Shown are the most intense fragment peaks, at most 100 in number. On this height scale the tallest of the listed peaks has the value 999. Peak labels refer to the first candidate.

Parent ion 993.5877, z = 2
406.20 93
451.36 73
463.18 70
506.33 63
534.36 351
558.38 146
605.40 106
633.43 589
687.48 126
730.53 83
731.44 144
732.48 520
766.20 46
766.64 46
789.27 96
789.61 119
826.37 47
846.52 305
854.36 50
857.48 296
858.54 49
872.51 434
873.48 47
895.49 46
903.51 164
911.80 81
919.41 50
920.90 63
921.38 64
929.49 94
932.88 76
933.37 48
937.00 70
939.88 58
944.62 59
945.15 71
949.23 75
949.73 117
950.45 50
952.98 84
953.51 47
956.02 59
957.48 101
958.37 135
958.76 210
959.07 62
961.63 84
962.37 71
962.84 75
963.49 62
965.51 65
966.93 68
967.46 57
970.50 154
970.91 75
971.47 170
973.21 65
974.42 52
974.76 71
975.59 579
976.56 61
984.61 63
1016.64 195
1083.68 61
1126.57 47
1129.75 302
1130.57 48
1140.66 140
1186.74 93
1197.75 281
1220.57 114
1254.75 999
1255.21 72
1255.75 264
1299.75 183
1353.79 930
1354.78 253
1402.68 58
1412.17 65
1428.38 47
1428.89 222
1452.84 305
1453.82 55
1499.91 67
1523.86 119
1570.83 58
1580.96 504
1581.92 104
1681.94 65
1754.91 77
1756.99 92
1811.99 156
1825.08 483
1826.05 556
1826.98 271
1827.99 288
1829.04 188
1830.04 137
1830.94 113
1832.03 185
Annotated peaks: {"y_6": 558.38, "y_7": 687.48, "y_9": 857.48, "y_10": 970.50, "y_11": 1083.68, "y_12": 1140.66, "y_13": 1197.75, "y_14": 1254.75, "y_15": 1353.79, "y_16": 1452.84, "y_17": 1523.86, "y_18": 1580.96, "b_1": 406.20, "b_2": 463.18, "b_3": 534.36, "b_4": 633.43, "b_5": 732.48, "b_6": 789.61, "b_7": 846.52, "b_8": 903.51, "b_9": 1016.64, "b_10": 1129.75, "b_11": 1186.74, "b_12": 1299.75, "b_13": 1428.89, "b_14": 1499.91, "b_15": 1570.83, "b_18": 1811.99, "y_10-NH3": 953.51, "b_17-NH3": 1681.94, "a_3": 506.33, "a_4": 605.40, "prec-H2O++": 984.61, "y_9 M+1": 858.54, "b_10 M+1": 1130.57, "y_15 M+1": 1354.78, "y_16 M+1": 1453.82, "y_18 M+1": 1581.92}
Proposed peptide: [TMTpro]-TGAVVGGGLLGLEAAGALR
Estimated confidence: 0.99
Modifications: a TMTpro tag on the N-terminus
Calculated mass: 1985.1594 Da
Matched intensity: 53%
Order not shown by the fragments: G16-L18

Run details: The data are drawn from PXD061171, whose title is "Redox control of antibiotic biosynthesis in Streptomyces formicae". Source organism: Streptomyces formicae. The sample: material: whole-cell biomass; medium: SFM agar; time: 5 days growth. The enzyme used for digestion was trypsin. Spectra were recorded on Orbitrap Eclipse using CID fragmentation. Expect fragment mass errors of up to 0.5 m/z.